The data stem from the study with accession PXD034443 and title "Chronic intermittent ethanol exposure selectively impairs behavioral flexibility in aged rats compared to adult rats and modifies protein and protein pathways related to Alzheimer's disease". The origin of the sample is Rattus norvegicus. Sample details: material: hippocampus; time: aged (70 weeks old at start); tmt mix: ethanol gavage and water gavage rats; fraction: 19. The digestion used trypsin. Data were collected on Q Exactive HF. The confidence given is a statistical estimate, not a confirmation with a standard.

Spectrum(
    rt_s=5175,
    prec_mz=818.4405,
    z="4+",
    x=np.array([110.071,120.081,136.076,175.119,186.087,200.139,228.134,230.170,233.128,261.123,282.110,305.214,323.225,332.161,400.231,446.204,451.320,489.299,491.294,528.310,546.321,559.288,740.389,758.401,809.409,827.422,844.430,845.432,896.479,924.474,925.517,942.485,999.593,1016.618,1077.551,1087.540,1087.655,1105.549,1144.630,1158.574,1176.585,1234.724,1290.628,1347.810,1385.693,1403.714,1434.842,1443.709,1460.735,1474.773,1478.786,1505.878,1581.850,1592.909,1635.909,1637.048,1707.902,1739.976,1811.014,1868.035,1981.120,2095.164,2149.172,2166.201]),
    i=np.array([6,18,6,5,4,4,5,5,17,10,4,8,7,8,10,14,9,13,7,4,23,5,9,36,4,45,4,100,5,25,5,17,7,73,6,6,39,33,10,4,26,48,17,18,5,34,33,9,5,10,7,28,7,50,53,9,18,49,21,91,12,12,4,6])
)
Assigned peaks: 175.119 -> y1, 400.231 -> y3, 1016.618 -> y6, 1087.655 -> y7, 1234.724 -> y8, 1347.810 -> y9, 1434.842 -> y10, 1505.878 -> y11, 1592.909 -> y12, 1739.976 -> y13, 1811.014 -> y14, 1868.035 -> y15, 1981.120 -> y16, 2095.164 -> y17, 2166.201 -> y18, 489.299 -> b2, 546.321 -> b3, 758.401 -> b5, 845.432 -> b6, 942.485 -> b7, 1105.549 -> b8, 1176.585 -> b9, 1290.628 -> b10, 1403.714 -> b11, 1460.735 -> b12, 999.593 -> y6-NH3, 925.517 -> y15-H2O++, 2149.172 -> y18-NH3, 528.310 -> b3-H2O, 740.389 -> b5-H2O, 827.422 -> b6-H2O, 924.474 -> b7-H2O, 1087.540 -> b8-H2O, 1158.574 -> b9-H2O, 1385.693 -> b11-H2O, 1443.709 -> b12-NH3, 1077.551 -> a8, 186.087 -> int AN, 200.139 -> int NL-CO, 228.134 -> int NL, 233.128 -> int PY-CO, 261.123 -> int PY, 332.161 -> int PYA, 446.204 -> int PYAN, 559.288 -> int PYANL, 120.081 -> imm. F, 136.076 -> imm. Y, 305.214 -> intact tag
Call: [TMTpro]-PSGPDSPYANLGAFSASLFAPSK[TMTpro]PQR (0.99)
Mods: a TMTpro tag on the N-terminus and a TMTpro tag on K23; Elemental formula: C136[13C]14H230N34[15N]4O43; Precursor error: -0.0 ppm; Share of listed intensity explained: 86%; Backbone bonds with an ion: 20 of 25; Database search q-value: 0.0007; Measured neutral mass: 3269.733 Da; Order taken from the database: P1-S2, P4-D5, P21-K23, P24-Q25